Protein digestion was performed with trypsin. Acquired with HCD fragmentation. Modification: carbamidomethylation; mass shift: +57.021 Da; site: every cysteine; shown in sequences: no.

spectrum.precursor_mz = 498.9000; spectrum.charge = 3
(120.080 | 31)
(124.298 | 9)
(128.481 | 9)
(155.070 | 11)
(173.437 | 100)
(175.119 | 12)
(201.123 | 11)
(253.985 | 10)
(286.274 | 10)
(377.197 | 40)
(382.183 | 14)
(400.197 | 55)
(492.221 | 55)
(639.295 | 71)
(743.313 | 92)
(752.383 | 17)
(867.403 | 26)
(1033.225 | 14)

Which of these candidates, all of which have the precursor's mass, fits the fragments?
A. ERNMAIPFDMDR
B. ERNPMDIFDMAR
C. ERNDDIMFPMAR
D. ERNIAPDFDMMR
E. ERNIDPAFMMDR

It's B: ERNPMDIFDMAR. Matched b and y ions by option: 2 for A, 8 for B, 3 for C, 2 for D and 2 for E.

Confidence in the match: 99%
Peak identities: 175.119 [y1] | 377.197 [y3] | 492.221 [y4] | 639.295 [y5] | 752.383 [y6] | 867.403 [y7] | 400.197 [b3] | 743.313 [b6] | 382.183 [b3-H2O] | 120.080 [immonium F]